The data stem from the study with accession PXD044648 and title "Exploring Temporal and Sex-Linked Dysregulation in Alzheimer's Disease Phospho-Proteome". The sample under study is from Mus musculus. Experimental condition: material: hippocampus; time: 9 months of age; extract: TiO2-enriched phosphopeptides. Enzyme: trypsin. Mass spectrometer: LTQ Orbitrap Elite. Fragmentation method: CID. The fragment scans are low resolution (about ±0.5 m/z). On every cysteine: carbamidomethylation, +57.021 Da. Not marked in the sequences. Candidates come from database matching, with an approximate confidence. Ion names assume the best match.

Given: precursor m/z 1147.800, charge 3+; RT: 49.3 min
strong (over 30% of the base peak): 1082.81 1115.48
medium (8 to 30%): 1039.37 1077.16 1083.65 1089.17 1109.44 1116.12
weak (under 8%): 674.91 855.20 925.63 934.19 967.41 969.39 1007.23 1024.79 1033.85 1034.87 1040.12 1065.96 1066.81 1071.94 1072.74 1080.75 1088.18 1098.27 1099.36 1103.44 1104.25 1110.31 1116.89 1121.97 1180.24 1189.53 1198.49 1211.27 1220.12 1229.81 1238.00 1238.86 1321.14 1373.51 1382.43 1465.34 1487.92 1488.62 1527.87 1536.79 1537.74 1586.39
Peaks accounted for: 967.41 [y8], 1082.81 [y9], 1033.85 [y19 2+], 1077.16 [y20 2+], 1071.94 [y28 3+], 1116.12 [b20 2+], 1536.79 [b28-H3PO4 2+], 1039.37 [y28-H3PO4 3+ or b19-NH3 2+], 1115.48 [precursor-H3PO4 3+], 1083.65 [y9 iso1]
Potential peptides:
- LDHELS[+79.9663]LDRESEAGTGSSEHEDGEREGS[+79.9663]PR	about even
- LDHELSLDRES[+79.9663]EAGTGSSEHEDGEREGS[+79.9663]PR	less likely
The doubt is over which residue is modified.
Measured neutral mass: 3440.378 Da